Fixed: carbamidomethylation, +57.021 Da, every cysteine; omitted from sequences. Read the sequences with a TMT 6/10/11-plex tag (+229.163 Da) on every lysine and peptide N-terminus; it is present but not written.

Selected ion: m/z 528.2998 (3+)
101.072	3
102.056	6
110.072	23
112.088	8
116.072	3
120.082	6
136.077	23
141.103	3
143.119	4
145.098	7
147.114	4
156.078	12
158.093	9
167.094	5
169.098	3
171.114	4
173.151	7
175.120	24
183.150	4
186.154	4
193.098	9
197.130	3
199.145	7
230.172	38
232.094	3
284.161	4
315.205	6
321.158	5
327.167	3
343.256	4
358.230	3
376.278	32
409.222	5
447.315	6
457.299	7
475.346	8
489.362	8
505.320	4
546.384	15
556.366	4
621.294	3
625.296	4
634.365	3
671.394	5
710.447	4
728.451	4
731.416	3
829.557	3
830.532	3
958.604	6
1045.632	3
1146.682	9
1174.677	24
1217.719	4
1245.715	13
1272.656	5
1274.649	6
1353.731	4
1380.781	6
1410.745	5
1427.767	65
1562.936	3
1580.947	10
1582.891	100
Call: LKEESEAYR - 99%
Modifications: only the fixed ones; Molecular formula: C64[13C]8H117N15[15N]2O22; Error: +0.5 ppm; Intensity explained: 45%; Protein: Protein HflK (hflC2, Q0K969); Location: 335-343; Organism: Cupriavidus necator; Order not shown by the fragments: K2-E3
Peak annotations:
101.072	3 ?
102.056	6 imm E
110.072	23 ?
112.088	8 imm R-NH3
116.072	3 ?
120.082	6 ?
136.077	23 imm Y
141.103	3 ?
143.119	4 ?
145.098	7 ?
147.114	4 ?
156.078	12 ?
158.093	9 y_1-NH3+
167.094	5 ?
169.098	3 ?
171.114	4 ?
173.151	7 ?
175.120	24 y_1+
183.150	4 ?
186.154	4 ?
193.098	9 ?
197.130	3 ?
199.145	7 ?
230.172	38 tag ion
232.094	3 ?
284.161	4 ?
315.205	6 ?
321.158	5 y_2-NH3+
327.167	3 ?
343.256	4 b_1+
358.230	3 ?
376.278	32 ?
409.222	5 y_3+
447.315	6 ?
457.299	7 ?
475.346	8 ?
489.362	8 ?
505.320	4 ?
546.384	15 ?
556.366	4 ?
621.294	3 ?
625.296	4 y_5+
634.365	3 ?
671.394	5 ?
710.447	4 ?
728.451	4 ?
731.416	3 ?
829.557	3 b_3+
830.532	3 ?
958.604	6 b_4+
1045.632	3 b_5+
1146.682	9 a_6+
1174.677	24 b_6+
1217.719	4 a_7+
1245.715	13 b_7+
1272.656	5 ?
1274.649	6 ?
1353.731	4 ?
1380.781	6 ?
1410.745	5 ?
1427.767	65 ?
1562.936	3 ?
1580.947	10 ?
1582.891	100 precursor+

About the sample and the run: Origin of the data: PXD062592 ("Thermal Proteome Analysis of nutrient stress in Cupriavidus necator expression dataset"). The specimen is from Cupriavidus necator H16. Conditions of this sample: strain: H16; material: cells. Protein cleavage by trypsin. Recorded on Q Exactive. Peaks come from MaxQuant's processed lists, in which most multiply charged fragments are given as 1+.